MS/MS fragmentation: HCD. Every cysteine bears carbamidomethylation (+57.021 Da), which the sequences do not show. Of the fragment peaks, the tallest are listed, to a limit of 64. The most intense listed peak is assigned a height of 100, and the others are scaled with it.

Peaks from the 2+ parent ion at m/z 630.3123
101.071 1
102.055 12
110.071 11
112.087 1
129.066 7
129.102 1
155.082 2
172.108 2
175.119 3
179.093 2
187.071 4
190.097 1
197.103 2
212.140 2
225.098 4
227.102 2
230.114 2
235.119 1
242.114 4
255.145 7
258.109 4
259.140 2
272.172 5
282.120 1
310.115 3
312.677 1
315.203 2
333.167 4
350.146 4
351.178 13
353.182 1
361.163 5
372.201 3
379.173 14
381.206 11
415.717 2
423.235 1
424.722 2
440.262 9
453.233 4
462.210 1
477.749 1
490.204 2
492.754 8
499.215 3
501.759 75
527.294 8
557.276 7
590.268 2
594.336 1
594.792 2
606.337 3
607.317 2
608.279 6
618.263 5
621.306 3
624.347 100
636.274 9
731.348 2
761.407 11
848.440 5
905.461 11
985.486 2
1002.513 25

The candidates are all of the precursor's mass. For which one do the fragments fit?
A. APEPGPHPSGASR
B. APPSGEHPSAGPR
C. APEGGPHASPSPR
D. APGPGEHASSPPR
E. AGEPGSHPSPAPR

E. Count the b and y ions that match: 2 for A, 4 for B, 7 for C, 3 for D and 19 for E.

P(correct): 0.99
Interpreted peaks:
  101.071 a2
  102.055 imm(E)
  110.071 imm(H)
  112.087 imm(R-NH3)
  129.066 b2
  155.082 internal PG
  175.119 y1
  187.071 internal GE
  197.103 internal SH-CO
  225.098 internal SH
  227.102 internal EP
  230.114 a3
  235.119 internal HP
  242.114 internal PGS
  255.145 y2-NH3
  258.109 b3
  272.172 y2
  282.120 internal GSH
  312.677 y6++
  353.182 internal PSPA
  372.201 y7-H2O++
  379.173 internal PGSH
  381.206 y7++
  415.717 y8-H2O++
  423.235 y4-NH3
  424.722 y8++
  440.262 y4
  453.233 y9++
  492.754 y10-H2O++
  499.215 b6
  501.759 y10++
  527.294 y5
  557.276 y11-H2O++
  594.792 y12++
  606.337 y6-H2O
  607.317 y6-NH3
  608.279 a7
  618.263 b7-H2O
  621.306 precursor-H2O++
  624.347 y6
  636.274 b7
  761.407 y7
  848.440 y8
  905.461 y9
  985.486 y10-NH3
  1002.513 y10